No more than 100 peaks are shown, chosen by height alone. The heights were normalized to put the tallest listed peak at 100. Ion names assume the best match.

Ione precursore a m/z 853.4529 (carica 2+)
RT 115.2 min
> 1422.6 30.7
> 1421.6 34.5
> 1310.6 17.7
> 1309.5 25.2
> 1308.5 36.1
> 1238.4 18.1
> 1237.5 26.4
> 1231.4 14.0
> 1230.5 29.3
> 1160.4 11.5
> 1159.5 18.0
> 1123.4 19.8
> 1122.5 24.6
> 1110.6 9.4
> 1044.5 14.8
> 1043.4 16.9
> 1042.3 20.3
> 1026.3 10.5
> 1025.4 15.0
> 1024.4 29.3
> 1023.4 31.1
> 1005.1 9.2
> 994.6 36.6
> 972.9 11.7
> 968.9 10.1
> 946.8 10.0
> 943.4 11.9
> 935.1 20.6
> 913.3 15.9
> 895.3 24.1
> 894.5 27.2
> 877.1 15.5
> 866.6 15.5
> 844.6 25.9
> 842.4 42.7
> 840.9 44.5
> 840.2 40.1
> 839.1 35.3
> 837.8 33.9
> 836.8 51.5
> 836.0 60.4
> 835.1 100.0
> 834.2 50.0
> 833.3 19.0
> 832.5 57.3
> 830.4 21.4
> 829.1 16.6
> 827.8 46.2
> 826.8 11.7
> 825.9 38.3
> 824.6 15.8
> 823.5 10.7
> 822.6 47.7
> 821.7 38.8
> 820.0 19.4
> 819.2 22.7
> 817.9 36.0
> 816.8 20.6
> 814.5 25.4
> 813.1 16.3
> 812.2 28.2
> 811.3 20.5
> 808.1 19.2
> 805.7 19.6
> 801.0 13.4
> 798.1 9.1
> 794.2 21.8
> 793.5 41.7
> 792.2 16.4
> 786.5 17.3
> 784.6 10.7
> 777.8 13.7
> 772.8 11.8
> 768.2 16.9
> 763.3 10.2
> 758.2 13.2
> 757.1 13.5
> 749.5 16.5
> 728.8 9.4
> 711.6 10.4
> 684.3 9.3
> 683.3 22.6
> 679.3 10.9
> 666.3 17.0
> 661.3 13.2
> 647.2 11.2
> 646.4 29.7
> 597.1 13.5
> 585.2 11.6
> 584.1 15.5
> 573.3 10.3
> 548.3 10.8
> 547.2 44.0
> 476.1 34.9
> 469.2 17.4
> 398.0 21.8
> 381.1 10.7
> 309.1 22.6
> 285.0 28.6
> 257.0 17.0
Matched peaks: 476.1 y4; 547.2 y5; 646.4 y6; 793.5 y7; 894.5 y8; 1023.4 y9; 1122.5 y10; 1237.5 y11; 1308.5 y12; 1421.6 y13; 285.0 b2; 398.0 b3; 469.2 b4; 584.1 b5; 683.3 b6; 812.2 b7; 913.3 b8; 1159.5 b10; 1230.5 b11; 381.1 b3-NH3; 666.3 b6-NH3; 257.0 a2; 844.6 prec-H2O++; 548.3 y5 isotope; 647.2 y6 isotope; 684.3 b6 isotope; 813.1 b7 isotope; 1123.4 y10 isotope; 1160.4 b10 isotope; 1231.4 b11 isotope; 1238.4 y11 isotope; 1309.5 y12 isotope; 1422.6 y13 isotope
Peptide call: (+57.02)-NLLADVETFVADTLK (80%); or something unlisted (20%)
Observed mass: 1704.891 Da

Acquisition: Protease used: trypsin. Fragmentation technique: CID. Fragments were measured at unit resolution, so match them within 0.5 m/z.